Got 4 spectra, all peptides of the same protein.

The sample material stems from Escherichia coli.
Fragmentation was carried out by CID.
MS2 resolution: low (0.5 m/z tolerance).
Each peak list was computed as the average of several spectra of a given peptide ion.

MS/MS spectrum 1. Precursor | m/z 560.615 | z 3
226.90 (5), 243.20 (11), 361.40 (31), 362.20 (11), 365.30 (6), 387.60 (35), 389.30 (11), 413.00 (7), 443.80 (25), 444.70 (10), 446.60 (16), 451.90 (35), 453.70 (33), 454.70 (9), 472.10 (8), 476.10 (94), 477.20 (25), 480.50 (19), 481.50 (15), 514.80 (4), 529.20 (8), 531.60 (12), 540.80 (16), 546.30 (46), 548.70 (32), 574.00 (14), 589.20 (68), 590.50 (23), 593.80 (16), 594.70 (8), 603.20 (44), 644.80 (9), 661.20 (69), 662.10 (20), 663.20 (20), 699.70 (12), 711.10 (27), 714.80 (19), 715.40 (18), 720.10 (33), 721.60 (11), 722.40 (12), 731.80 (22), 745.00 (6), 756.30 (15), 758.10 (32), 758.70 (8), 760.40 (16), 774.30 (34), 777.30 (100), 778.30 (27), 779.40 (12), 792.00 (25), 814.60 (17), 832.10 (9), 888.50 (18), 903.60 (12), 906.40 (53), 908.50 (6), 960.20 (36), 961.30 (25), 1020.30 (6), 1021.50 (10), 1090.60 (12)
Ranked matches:
1. AFEQNALEGMLDTLK	very strong, 99%
Interpreted peaks:
  361.40 y3
  362.20 y3 isotope
  387.60 b7^2
  389.30 y7^2
  451.90 b8^2
  453.70 y8^2
  476.10 y4 or b4
  480.50 b9^2
  589.20 y5
  593.80 b11-18^2 or y11-18^2
  603.20 y11^2 or b11^2
  661.20 b6
  662.10 b6 isotope
  711.10 b13^2
  720.10 y6
  731.80 y13^2
  756.30 b7-18
  774.30 b7
  777.30 y7
  778.30 y7 isotope
  906.40 y8
  960.20 b9
  961.30 b9 isotope
  1090.60 y10

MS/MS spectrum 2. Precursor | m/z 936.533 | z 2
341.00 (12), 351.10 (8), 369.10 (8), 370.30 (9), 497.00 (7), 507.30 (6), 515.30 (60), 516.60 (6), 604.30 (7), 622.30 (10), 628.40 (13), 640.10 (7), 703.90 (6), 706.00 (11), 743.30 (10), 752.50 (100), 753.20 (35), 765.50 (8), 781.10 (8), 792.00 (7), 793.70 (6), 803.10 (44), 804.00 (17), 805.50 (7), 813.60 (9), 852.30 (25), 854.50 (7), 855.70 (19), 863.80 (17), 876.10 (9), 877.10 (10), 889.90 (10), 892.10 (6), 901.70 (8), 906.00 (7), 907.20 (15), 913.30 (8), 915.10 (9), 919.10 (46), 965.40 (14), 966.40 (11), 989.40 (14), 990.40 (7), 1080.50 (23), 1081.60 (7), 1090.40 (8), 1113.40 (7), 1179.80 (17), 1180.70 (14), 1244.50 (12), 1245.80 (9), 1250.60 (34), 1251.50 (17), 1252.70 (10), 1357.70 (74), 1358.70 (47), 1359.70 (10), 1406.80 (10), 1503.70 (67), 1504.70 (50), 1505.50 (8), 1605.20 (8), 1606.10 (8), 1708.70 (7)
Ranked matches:
1. APVTPGVAVDLSHIPTAVK	very strong, 99%
Interpreted peaks:
  341.00 a4
  351.10 b4-18
  369.10 b4
  515.30 y5
  604.30 b7-18
  622.30 b7
  628.40 y6
  703.90 y14^2
  743.30 y15-18^2
  752.50 y15^2
  765.50 y7
  803.10 y16^2
  852.30 y8
  892.10 y18-18^2
  907.20 b10
  965.40 y9
  966.40 y9 isotope
  1080.50 y10
  1081.60 y10 isotope
  1179.80 y11
  1180.70 y11 isotope
  1244.50 b13
  1250.60 y12
  1251.50 y12 isotope
  1357.70 b14
  1358.70 b14 isotope
  1406.80 y14
  1503.70 y15
  1504.70 y15 isotope

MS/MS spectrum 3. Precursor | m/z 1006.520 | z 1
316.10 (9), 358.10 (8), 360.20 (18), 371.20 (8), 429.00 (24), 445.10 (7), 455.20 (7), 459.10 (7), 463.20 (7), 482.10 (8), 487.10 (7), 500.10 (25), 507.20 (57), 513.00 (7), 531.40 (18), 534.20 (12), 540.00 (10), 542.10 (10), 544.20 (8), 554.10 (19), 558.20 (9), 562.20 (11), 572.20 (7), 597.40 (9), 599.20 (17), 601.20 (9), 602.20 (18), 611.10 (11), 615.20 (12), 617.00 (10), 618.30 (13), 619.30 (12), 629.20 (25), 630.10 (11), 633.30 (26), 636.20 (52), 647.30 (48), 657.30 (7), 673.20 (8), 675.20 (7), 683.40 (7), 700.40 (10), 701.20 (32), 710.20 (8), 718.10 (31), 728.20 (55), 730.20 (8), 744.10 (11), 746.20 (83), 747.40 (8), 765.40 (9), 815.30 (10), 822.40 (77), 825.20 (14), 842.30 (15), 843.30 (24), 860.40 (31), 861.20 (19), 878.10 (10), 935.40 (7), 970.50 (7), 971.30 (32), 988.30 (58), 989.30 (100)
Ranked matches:
1. ALGEEFVNK	very strong, 99%
Interpreted peaks:
  360.20 y3
  371.20 b4
  482.10 b5-18
  500.10 b5
  507.20 y4
  618.30 y5-18
  629.20 b6-18
  630.10 b6-18 isotope
  636.20 y5
  647.30 b6
  718.10 a7
  728.20 b7-18
  746.20 b7
  765.40 y6
  822.40 y7
  842.30 b8-18
  860.40 b8
  935.40 y8
  988.30 p-18

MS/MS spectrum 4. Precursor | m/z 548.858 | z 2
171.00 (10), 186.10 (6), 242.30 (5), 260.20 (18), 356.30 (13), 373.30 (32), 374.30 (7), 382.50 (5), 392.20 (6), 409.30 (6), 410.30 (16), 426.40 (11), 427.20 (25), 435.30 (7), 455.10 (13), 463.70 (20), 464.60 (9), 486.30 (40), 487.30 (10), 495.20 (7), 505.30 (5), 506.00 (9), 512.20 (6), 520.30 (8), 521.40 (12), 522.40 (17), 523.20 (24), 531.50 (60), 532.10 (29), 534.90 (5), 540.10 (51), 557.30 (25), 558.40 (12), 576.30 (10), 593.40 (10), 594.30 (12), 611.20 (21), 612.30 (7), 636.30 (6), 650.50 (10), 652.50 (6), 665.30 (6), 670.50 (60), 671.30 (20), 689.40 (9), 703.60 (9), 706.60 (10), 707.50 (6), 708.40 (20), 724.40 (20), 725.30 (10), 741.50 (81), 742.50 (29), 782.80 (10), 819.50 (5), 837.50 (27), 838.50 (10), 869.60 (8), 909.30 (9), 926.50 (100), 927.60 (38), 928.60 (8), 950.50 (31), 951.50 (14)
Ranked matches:
1. GIGQALALLLK	very strong, 99%
Interpreted peaks:
  171.00 b2
  242.30 y2-18
  260.20 y2
  356.30 b4 or y3-17
  373.30 y3
  374.30 y3 isotope
  409.30 b5-18
  427.20 b5
  435.30 y8^2
  486.30 y4
  487.30 y4 isotope
  512.20 a6
  520.30 y10^2
  523.20 b6-17
  540.10 p-18^2
  557.30 y5
  558.40 y5 isotope
  593.40 b7-18
  594.30 b7-17
  611.20 b7
  612.30 b7 isotope
  652.50 y6-18
  670.50 y6
  724.40 b8
  725.30 b8 isotope
  741.50 y7
  742.50 y7 isotope
  819.50 b9-18
  837.50 b9
  838.50 b9 isotope
  869.60 y8
  926.50 y9
  927.60 y9 isotope
  950.50 b10
  951.50 b10 isotope

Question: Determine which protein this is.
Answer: Malate dehydrogenase (mdh, P61889).

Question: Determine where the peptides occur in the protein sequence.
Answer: GIGQALALLLK (11-21), APVTPGVAVDLSHIPTAVK (36-54), AFEQNALEGMLDTLK (286-300), ALGEEFVNK (304-312).

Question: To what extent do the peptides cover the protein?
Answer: 54 of 312 residues, which is 17%.